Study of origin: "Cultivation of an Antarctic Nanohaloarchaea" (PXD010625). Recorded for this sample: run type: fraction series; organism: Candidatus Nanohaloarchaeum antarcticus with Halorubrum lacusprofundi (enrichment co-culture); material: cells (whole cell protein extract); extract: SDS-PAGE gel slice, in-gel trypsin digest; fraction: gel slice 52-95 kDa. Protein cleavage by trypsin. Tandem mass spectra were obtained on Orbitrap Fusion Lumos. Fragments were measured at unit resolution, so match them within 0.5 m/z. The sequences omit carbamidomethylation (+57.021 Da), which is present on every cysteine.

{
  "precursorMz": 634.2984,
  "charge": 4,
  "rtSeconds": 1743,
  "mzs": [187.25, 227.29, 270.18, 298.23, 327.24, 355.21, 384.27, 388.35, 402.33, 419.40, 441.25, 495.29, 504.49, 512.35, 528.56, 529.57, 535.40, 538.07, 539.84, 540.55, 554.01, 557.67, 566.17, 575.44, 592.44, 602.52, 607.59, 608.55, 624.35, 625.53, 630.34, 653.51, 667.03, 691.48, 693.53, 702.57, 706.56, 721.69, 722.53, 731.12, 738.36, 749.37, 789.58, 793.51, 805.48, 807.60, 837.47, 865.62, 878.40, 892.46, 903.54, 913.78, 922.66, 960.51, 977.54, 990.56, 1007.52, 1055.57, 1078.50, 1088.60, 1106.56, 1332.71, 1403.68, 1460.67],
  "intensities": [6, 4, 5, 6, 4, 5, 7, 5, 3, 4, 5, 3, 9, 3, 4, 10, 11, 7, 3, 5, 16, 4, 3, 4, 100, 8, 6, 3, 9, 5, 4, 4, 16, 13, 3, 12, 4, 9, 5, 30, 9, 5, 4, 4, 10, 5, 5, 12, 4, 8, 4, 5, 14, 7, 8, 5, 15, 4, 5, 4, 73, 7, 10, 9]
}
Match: TIEMHHEEVPEAGPGDNVGFNVR
Posterior probability: 99%
PTMs: none | Calculated monoisotopic mass: 2533.1656 Da | Matched intensity: 67% | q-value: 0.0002 | Order taken from the database: T1-H6, P10-E11, G15-D16, N21-R23
Identified fragments: 388.35 = y3; 535.40 = y4; 592.44 = y5; 691.48 = y6; 805.48 = y7; 977.54 = y9; 749.37 = b6; 878.40 = b7; 1007.52 = b8; 504.49 = b8++; 1106.56 = b9; 554.01 = b9++; 1332.71 = b11; 667.03 = b11++; 1403.68 = b12; 702.57 = b12++; 1460.67 = b13; 731.12 = b13++; 865.62 = b16++; 922.66 = b17++; 575.44 = y5-NH3; 903.54 = y8-NH3; 960.51 = y9-NH3; 1088.60 = b9-H2O; 187.25 = a2